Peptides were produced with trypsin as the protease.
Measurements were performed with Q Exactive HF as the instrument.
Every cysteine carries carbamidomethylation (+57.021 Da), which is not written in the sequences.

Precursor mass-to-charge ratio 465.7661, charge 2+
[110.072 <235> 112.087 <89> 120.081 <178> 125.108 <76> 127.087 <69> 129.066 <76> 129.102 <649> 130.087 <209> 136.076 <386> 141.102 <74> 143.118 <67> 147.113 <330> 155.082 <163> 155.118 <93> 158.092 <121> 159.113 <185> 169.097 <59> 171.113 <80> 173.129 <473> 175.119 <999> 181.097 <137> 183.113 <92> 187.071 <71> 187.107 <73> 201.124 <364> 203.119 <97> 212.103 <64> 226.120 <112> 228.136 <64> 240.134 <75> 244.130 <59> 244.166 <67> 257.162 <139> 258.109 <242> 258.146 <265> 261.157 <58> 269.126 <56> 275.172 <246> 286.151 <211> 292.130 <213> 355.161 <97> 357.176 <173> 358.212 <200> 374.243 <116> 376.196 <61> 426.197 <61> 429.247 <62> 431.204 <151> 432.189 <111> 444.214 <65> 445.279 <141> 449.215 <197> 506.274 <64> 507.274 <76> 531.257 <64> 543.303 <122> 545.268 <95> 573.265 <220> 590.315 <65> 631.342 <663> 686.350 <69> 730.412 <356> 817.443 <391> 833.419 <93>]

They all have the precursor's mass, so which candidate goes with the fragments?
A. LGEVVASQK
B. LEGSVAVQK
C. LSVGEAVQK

Answer: C

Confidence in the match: firm, 99%
Annotation: y1-18 (129.10), y1-17 (130.09), y1 (147.11), a2 (173.13), b2-18 (183.11), b2 (201.12), SVG-18 internal (226.12), SVG internal (244.13), y2-18 (257.16), GEA internal (258.11), y2-17 (258.15), y2 (275.17), VGEA internal (357.18), y3 (374.24), y4 (445.28), y6 (631.34), y7 (730.41), y8 (817.44)